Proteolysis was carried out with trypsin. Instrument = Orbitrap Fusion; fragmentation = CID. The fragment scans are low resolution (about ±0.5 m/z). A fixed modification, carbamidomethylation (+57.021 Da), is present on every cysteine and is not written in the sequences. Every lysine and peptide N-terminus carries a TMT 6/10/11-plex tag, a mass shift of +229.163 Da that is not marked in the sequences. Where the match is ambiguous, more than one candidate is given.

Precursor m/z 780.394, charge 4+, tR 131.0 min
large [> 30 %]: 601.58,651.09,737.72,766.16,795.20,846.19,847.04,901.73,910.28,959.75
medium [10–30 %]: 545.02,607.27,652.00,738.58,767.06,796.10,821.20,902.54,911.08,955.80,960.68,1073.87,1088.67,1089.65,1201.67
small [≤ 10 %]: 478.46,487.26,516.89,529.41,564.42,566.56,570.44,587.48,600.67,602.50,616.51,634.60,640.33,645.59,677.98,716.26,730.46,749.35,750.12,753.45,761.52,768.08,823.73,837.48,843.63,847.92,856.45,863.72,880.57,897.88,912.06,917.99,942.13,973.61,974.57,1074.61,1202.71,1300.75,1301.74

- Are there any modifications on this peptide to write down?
  No, there is none to report.

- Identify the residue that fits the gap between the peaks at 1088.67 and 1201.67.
  They sit 113.00 apart, and that matches leucine or isoleucine (L/I) (residue mass 113.08).

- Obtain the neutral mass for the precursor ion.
  With 1.00728 as the proton mass, (m/z − 1.00728) × 4 = 3117.547 Da.

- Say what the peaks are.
  516.89 -> y6^2+, 737.72 -> y11^2+, 766.16 -> y12^2+, 846.19 -> y13^2+, 910.28 -> y14^2+, 607.27 -> y14^3+, 959.75 -> y15^2+, 640.33 -> y15^3+, 1073.87 -> y17^2+, 570.44 -> b3, 730.46 -> b4, 973.61 -> b7, 1088.67 -> b8, 545.02 -> b8^2+, 1201.67 -> b9, 1300.75 -> b10, 651.09 -> b10^2+, 795.20 -> b12^2+, 823.73 -> b13^2+, 856.45 -> b6-H2O, 974.57 -> b7 isotope, 1089.65 -> b8 isotope, 1301.74 -> b10 isotope

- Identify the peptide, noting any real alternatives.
  INICGSVDIVQCGPSSAVCMHDLK [high]

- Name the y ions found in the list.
  y6, y11, y12, y13, y14, y15 and y17.